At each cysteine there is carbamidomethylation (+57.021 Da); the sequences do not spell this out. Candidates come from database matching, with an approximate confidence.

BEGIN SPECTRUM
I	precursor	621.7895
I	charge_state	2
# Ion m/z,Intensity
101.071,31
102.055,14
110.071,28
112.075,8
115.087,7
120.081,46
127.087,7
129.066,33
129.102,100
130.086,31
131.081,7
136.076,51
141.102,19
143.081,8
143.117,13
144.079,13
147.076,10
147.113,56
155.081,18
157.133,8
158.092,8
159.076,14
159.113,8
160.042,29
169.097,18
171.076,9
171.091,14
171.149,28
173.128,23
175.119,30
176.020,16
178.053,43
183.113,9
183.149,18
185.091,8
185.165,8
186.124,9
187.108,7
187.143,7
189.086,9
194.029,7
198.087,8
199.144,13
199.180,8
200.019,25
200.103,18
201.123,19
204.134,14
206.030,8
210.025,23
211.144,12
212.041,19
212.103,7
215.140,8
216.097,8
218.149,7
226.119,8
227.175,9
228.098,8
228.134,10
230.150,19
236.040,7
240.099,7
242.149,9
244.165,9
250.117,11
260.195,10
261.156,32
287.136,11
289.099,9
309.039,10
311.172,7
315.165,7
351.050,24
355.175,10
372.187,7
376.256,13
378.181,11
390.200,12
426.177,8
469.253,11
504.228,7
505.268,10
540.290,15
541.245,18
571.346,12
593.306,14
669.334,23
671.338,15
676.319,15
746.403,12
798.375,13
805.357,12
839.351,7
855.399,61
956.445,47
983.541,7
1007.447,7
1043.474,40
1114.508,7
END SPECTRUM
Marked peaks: 175.119 = y1, 469.253 = y3, 540.290 = y4, 669.334 = y5, 798.375 = y6, 855.399 = y7, 956.445 = y8, 1043.474 = y9, 1114.508 = y10, 129.066 = b2, 200.103 = b3, 287.136 = b4, 158.092 = y1-NH3, 101.071 = a2, 102.055 = immonium E, 120.081 = immonium F
Candidate: GAASTGEEAFFR (confident)
Mods: none; Molecular formula: C54H79N15O19; Calculated mass: 1241.5677 Da; Error: -2.6 ppm; Matched intensity: 25%; Cleavages seen: 9 of 11; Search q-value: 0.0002; Neutral mass: 1241.564 Da; Order taken from the database: G1-A2

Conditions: Proteins were cut into peptides with trypsin. Note that fragments of known charge are reported as if singly charged.